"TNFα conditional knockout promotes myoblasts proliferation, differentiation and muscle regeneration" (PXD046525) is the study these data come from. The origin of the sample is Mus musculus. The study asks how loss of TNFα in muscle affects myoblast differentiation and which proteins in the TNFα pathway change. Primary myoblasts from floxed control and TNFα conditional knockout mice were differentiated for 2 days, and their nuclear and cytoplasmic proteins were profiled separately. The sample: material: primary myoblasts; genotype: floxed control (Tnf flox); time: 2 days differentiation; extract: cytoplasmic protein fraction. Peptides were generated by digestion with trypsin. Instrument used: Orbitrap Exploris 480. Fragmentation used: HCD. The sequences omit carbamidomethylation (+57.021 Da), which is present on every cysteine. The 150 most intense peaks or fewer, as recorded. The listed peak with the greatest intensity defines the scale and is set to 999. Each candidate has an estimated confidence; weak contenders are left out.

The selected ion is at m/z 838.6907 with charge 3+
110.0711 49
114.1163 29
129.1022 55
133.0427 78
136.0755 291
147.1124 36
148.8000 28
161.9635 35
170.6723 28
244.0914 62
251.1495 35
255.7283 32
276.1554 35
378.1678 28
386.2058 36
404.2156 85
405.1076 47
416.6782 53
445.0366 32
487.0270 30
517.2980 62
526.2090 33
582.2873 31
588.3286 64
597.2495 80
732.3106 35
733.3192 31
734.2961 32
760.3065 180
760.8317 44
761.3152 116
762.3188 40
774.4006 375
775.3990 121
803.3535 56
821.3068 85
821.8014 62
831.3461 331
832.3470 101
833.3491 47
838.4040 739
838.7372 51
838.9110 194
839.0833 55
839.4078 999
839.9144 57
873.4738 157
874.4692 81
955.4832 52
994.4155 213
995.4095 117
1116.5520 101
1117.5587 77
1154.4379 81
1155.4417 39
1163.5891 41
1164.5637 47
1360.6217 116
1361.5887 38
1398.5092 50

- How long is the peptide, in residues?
  It has 21 residues.

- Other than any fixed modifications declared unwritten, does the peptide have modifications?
  Yes - deamidation on N10.

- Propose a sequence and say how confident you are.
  {"HIDCAYAYCN[Deamidated]ENEVGEAIQEK": 0.95}

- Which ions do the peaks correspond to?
  147.1124 [y_1]; 276.1554 [y_2]; 404.2156 [y_3]; 517.2980 [y_4]; 588.3286 [y_5]; 774.4006 [y_7]; 873.4738 [y_8]; 1116.5520 [y_10]; 1360.6217 [y_12]; 760.8317 [y_13²⁺]; 251.1495 [b_2]; 526.2090 [b_4]; 597.2495 [b_5]; 760.3065 [b_6]; 831.3461 [b_7]; 994.4155 [b_8]; 1154.4379 [b_9]; 1398.5092 [b_11]; 821.3068 [b_13²⁺]; 129.1022 [y_1-H2O]; 386.2058 [y_3-H2O]; 732.3106 [a_6]; 803.3535 [a_7]; 244.0914 [int. EN]; 405.1076 [int. CN[Deamidated]E]; 110.0711 [Imm-H]; 133.0427 [Imm-C(cam)]; 136.0755 [Imm-Y]; 733.3192 [a_6+i]; 761.3152 [b_6+i]; 762.3188 [b_6+2i]; 775.3990 [y_7+i]; 821.8014 [b_13²⁺+i]; 832.3470 [b_7+i]; 833.3491 [b_7+2i]; 874.4692 [y_8+i]; 1117.5587 [y_10+i]; 1155.4417 [b_9+i]

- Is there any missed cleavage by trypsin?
  None present.

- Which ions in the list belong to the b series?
  b2, b4, b5, b6, b7, b8, b9, b11 and b13.